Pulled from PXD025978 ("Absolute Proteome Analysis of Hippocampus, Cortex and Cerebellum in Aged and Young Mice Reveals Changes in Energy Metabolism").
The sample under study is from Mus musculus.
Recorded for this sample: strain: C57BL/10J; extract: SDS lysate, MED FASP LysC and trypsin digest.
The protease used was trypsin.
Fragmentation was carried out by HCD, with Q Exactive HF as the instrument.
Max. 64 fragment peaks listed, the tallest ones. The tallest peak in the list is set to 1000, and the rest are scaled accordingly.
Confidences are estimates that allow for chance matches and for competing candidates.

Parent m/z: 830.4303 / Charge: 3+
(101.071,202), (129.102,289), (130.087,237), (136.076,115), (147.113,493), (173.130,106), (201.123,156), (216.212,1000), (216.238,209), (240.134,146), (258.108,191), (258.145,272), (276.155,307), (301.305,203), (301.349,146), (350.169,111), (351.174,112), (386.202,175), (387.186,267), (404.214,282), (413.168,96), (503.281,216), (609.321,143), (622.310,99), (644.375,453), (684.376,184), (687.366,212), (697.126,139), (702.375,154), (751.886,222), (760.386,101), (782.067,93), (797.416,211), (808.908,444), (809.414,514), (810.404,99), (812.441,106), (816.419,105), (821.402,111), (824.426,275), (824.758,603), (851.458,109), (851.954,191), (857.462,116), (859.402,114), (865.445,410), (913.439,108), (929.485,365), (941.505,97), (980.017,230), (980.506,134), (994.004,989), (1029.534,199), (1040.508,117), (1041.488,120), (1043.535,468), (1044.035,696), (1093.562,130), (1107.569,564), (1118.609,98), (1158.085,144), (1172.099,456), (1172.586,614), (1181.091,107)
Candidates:
* SGPFGSRRSSAIGIENIQEVQEK | 0.90
Chemical formula: C105H173N33O37 | Error: +0.8 ppm | Bond coverage: 9 of 22 | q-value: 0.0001 | Taxon: Mus musculus | Stretches of unproven order: S1-I14
Fragment assignments:
(101.071,202) <imm. Q>, (129.102,289) <y1-H2O>, (130.087,237) <y1-NH3>, (136.076,115) <?>, (147.113,493) <y1>, (173.130,106) <?>, (201.123,156) <?>, (216.212,1000) <?>, (216.238,209) <?>, (240.134,146) <?>, (258.108,191) <int(QE)>, (258.145,272) <y2-H2O>, (276.155,307) <y2>, (301.305,203) <?>, (301.349,146) <?>, (350.169,111) <?>, (351.174,112) <?>, (386.202,175) <y3-H2O>, (387.186,267) <y3-NH3>, (404.214,282) <y3>, (413.168,96) <?>, (503.281,216) <y4>, (609.321,143) <?>, (622.310,99) <b13-NH3++>, (644.375,453) <?>, (684.376,184) <?>, (687.366,212) <b14++>, (697.126,139) <?>, (702.375,154) <?>, (751.886,222) <b15++>, (760.386,101) <y6>, (782.067,93) <?>, (797.416,211) <?>, (808.908,444) <b16++>, (809.414,514) <b16++ M+1>, (810.404,99) <?>, (812.441,106) <?>, (816.419,105) <?>, (821.402,111) <?>, (824.426,275) <prec-H2O+++>, (824.758,603) <prec-NH3+++>, (851.458,109) <?>, (851.954,191) <?>, (857.462,116) <?>, (859.402,114) <?>, (865.445,410) <b17++>, (913.439,108) <?>, (929.485,365) <b18++>, (941.505,97) <?>, (980.017,230) <?>, (980.506,134) <?>, (994.004,989) <b19++>, (1029.534,199) <?>, (1040.508,117) <?>, (1041.488,120) <?>, (1043.535,468) <b20++>, (1044.035,696) <b20++ M+1>, (1093.562,130) <?>, (1107.569,564) <b21++>, (1118.609,98) <?>, (1158.085,144) <?>, (1172.099,456) <b22++>, (1172.586,614) <?>, (1181.091,107) <?>